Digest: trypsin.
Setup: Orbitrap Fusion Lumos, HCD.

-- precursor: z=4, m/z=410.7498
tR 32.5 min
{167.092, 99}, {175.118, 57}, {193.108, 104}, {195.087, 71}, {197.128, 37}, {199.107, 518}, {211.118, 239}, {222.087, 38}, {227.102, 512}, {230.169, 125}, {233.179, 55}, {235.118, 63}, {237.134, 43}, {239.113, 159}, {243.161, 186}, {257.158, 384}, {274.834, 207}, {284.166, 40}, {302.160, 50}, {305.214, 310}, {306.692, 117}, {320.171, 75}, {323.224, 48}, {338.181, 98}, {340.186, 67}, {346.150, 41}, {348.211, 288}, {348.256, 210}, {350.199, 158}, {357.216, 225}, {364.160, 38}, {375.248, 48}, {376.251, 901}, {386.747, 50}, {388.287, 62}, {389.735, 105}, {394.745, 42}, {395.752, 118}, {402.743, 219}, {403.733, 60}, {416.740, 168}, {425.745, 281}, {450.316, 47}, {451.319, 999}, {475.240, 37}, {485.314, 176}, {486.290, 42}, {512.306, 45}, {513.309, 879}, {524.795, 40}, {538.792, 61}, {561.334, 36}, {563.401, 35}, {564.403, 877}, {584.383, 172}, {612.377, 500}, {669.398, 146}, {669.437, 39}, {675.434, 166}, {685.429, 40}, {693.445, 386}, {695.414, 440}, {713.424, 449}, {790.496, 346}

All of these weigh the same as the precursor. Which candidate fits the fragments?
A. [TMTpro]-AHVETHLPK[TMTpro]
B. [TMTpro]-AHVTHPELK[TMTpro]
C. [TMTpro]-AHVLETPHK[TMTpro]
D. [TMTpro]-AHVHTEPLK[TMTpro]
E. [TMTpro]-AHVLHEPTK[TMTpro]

B fits best. Matched b and y ions stand at 6 for A, 15 for B, 7 for C, 12 for D and 7 for E.

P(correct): 99%
Assigned peaks: 199.107: internal PE-CO, 211.118: internal TH-CO, 227.102: internal PE, 235.118: internal HP, 237.134: internal HV, 239.113: internal TH, 257.158: b2²⁺, 284.166: b5³⁺, 305.214: whole tag, 306.692: b3²⁺, 320.171: internal HVT-H2O, 338.181: internal HVT, 340.186: internal PEL, 346.150: internal HPE-H2O, 348.211: b4-H2O²⁺, 348.256: a1, 357.216: b4²⁺, 364.160: internal HPE, 376.251: b1, 386.747: y4-H2O²⁺, 395.752: y4²⁺, 416.740: b5-H2O²⁺, 425.745: b5²⁺, 451.319: y1, 475.240: internal HVTH, 485.314: a2, 513.309: b2, 538.792: b7²⁺, 564.403: y2, 584.383: a3, 612.377: b3, 675.434: y3-H2O, 685.429: a4, 693.445: y3, 695.414: b4-H2O, 713.424: b4, 790.496: y4